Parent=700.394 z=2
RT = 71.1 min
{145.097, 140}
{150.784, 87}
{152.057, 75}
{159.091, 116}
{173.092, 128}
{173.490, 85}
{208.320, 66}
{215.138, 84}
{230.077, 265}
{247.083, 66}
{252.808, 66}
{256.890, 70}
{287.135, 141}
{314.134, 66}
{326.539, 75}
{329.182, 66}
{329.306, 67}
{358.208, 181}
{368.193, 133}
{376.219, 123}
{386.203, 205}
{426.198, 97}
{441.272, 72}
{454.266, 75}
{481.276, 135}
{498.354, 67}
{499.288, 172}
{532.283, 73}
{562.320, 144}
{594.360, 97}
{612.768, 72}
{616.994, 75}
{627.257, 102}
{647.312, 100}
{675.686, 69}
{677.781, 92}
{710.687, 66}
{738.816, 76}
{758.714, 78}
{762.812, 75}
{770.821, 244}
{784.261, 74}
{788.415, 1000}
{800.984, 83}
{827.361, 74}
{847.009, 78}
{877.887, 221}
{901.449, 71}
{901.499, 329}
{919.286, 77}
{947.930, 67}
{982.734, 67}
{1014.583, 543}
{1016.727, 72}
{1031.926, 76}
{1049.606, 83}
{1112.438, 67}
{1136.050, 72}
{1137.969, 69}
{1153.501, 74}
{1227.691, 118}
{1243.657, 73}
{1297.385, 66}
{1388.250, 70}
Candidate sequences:
#1 TAGGVLLPESVTQK | almost certain
Mods: none
Elemental formula: C61H106N16O21
Calculated monoisotopic mass: 1398.7718 Da
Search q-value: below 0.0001
Organism: Chlamydomonas reinhardtii
Stretches of unproven order: T1-A2, P8-E9, S10-V11, T12-K14
Peaks accounted for: 376.219 = y3, 562.320 = y5, 788.415 = y7, 901.499 = y8, 1014.583 = y9, 1227.691 = y12, 173.092 = b2, 287.135 = b4, 386.203 = b5, 499.288 = b6, 358.208 = y3-18, 368.193 = b5-18, 481.276 = b6-18, 594.360 = b7-18, 145.097 = a2, 314.134 = internal-PES, 329.182 = internal-VTQ

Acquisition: Sample species: Chlamydomonas reinhardtii. Soluble mating secretome separated by SDS-PAGE, gel slices in-gel digested with trypsin; nanoUPLC C18 reversed-phase, 3-35% acetonitrile gradient, Orbitrap Fusion DDA; Mascot search. Peptides were generated by digestion with trypsin. The data come from Orbitrap Fusion.